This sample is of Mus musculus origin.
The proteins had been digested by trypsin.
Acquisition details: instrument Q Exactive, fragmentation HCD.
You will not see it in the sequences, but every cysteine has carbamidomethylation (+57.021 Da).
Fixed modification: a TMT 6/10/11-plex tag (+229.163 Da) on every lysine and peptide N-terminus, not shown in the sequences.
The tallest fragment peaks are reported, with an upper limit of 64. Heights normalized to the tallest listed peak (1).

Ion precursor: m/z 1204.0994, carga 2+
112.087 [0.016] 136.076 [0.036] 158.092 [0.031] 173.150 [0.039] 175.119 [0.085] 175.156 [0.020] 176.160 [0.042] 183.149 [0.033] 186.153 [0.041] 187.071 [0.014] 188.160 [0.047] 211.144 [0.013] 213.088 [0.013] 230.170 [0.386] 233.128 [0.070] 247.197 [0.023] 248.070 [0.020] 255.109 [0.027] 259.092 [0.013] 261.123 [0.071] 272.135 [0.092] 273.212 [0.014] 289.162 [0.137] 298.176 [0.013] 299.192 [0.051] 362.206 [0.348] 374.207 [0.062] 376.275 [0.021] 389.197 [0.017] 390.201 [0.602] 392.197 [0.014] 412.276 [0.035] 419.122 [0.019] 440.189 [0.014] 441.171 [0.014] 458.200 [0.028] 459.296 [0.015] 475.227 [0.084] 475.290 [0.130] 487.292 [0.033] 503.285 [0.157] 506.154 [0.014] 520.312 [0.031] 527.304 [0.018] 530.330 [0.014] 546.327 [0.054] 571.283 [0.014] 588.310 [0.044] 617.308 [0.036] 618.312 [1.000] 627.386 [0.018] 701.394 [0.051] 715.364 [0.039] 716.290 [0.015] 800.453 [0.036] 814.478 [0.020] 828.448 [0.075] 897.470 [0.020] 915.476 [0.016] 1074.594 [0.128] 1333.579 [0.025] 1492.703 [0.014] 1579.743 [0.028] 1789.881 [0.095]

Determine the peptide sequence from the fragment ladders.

The neutral mass calculated from the precursor m/z 1204.0994 and charge 2+ is 2406.184 Da.

The y ladder begins at 19.018 (water plus a proton) and is read from the C-terminus:
y1 175.119: +156.101 = R
y2 289.162: +114.043 = N
y(n) 475.227: +186.065 = a gap that could be W, or A + D, or E + G
y(n) 588.310: +113.083 = L/I
y(n) 701.394: +113.084 = L/I
y(n) 814.478: +113.084 = L/I
y(n) 1074.594: +260.116 = a gap that could be L/I + M(+15.99), or P + Y
y(n) 1492.703: +418.109 = a stretch of undetermined residues
y(n) 1579.743: +87.040 = S
y(n) 1789.881: +210.138 = a gap that could be L/I + P
Beyond the last y ion, up to the whole peptide (MH+): 617.31 = a stretch of undetermined residues

From a start of one proton (1.007), the b ions read from the N-terminal end:
b1 390.201: +389.194 = C(+57.02) with the terminal +229.16
b2 503.285: +113.084 = L/I
b3 618.312: +115.027 = D
b4 715.364: +97.052 = P
b5 828.448: +113.084 = L/I
b6 915.476: +87.028 = S

Result: CLDPLS[418.109][260.116]LLL[186.065]NR, incomplete where a mass is shown. Mass does not tell L from I, so L stands for either.

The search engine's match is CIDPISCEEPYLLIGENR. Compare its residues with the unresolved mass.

Gap 418.109 -> C(cam)EE (418.116)
Gap 260.116 -> PY (260.116)
Gap 186.065 -> GE (186.064)
The whole peptide comes to 2406.176 Da, against 2406.184 measured.

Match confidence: 0.99
Peak labels: 618.31 = b3; 390.20 = b1; 230.17 = intact tag; 362.21 = a1; 503.29 = b2; 289.16 = y2; 475.29 = a2; 1074.59 = y9; 1789.88 = y15; 272.14 = y2-NH3; 175.12 = y1; 475.23 = y4; 828.45 = b5; 261.12 = int(PY); 233.13 = int(PY-CO); 374.21 = int(PYL); 701.39 = y6; 588.31 = y5; 715.36 = b4; 800.45 = a5; 136.08 = Y immonium; 183.15 = int(PI-CO); 487.29 = int(PYLL); 158.09 = y1-NH3; 1579.74 = y13; 458.20 = y4-NH3; 814.48 = y7; 248.07 = int(SC); 897.47 = b6-H2O; 419.12 = int(CEE); 915.48 = b6; 112.09 = R-NH3 immonium; 716.29 = int(PISCEE); 571.28 = y5-NH3; 1492.70 = y12; 187.07 = int(GE); 506.15 = int(SCEE); 298.18 = int(PIS); 259.09 = int(EE); 211.14 = int(PI); 213.09 = int(DP)